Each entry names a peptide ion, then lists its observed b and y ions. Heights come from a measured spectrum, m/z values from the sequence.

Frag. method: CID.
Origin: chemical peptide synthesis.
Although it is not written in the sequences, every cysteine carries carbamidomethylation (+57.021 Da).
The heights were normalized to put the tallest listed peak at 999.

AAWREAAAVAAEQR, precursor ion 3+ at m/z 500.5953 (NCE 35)
175.119	30	y(1)+
252.132	20	y(4)++
287.651	80	y(5)++
303.178	160	y(2)+
329.161	10	b(3)+
337.185	100	y(6)++
343.174	20	b(6)++
372.704	40	y(7)++
378.693	40	b(7)++
414.212	260	b(8)++
432.220	220	y(3)+
443.741	20	y(9)++
463.746	999	b(9)++
485.262	130	b(4)+
534.783	200	b(11)++
574.294	460	y(5)+
599.304	80	b(12)++
614.305	20	b(5)+
663.333	50	b(13)++
673.363	60	y(6)+
679.352	30	y(12)++
685.342	30	b(6)+
744.400	20	y(7)+
756.379	50	b(7)+
827.416	190	b(8)+
926.484	70	b(9)+

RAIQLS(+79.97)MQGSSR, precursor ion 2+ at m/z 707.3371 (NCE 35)
228.146	150	b(2)+
262.151	80	y(2)+
341.230	330	b(3)+
349.183	90	y(3)+
375.189	20	b(6)++
406.204	300	y(4)+
416.655	30	y(7)++
440.709	30	b(7)++
469.288	270	b(4)+
473.197	40	y(8)++
533.249	20	b(9)++
534.263	290	y(5)+
576.765	20	b(10)++
582.372	569	b(5)+
593.768	80	y(10)++
620.281	140	b(11)++
629.286	250	y(11)++
665.304	999	y(6)+
749.371	60	b(6)+
832.302	340	y(7)+
880.411	40	b(7)+
945.386	100	y(8)+
1008.470	200	b(8)+
1065.491	30	b(9)+
1073.445	50	y(9)+
1152.523	20	b(10)+
1186.529	200	y(10)+
1257.566	40	y(11)+

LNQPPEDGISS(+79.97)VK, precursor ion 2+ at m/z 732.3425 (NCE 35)
228.134	50	b(2)+
246.181	20	y(2)+
356.193	220	b(3)+
413.180	50	y(3)+
453.246	10	b(4)+
457.697	10	y(8)++
500.212	90	y(4)+
506.223	80	y(9)++
550.298	30	b(5)+
554.750	120	y(10)++
613.296	30	y(5)+
618.779	280	y(11)++
670.317	170	y(6)+
675.800	80	y(12)++
679.341	50	b(6)+
785.344	80	y(7)+
794.368	60	b(7)+
851.389	10	b(8)+
914.387	20	y(8)+
964.473	40	b(9)+
1011.439	160	y(9)+
1051.505	20	b(10)+
1108.492	999	y(10)+
1218.504	20	b(11)+
1236.551	30	y(11)+
1317.572	30	b(12)+

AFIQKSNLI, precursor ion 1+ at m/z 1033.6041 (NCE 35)
332.197	30	b(3)+
460.255	80	b(4)+
574.356	130	y(5)+
588.350	70	b(5)+
675.382	130	b(6)+
702.414	80	y(6)+
789.425	150	b(7)+
815.499	60	y(7)+
902.509	999	b(8)+

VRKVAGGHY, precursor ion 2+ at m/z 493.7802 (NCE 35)
182.081	30	y(1)+
256.177	20	b(2)+
319.140	60	y(2)+
366.195	30	y(7)++
376.162	20	y(3)+
384.272	10	b(3)+
403.243	999	b(8)++
433.183	30	y(4)+
444.246	20	y(8)++
483.340	40	b(4)+
504.220	40	y(5)+
554.377	40	b(5)+
603.289	10	y(6)+
611.399	30	b(6)+
668.420	100	b(7)+
731.383	40	y(7)+
805.479	30	b(8)+

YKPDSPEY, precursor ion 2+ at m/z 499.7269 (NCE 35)
182.081	430	y(1)+
292.166	500	b(2)+
311.124	40	y(2)+
344.669	30	b(6)++
389.218	10	b(3)+
408.177	260	y(3)+
409.190	240	b(7)++
418.195	559	y(7)++
504.245	20	b(4)+
591.277	140	b(5)+
688.330	60	b(6)+
707.288	999	y(6)+
817.373	769	b(7)+
835.383	40	y(7)+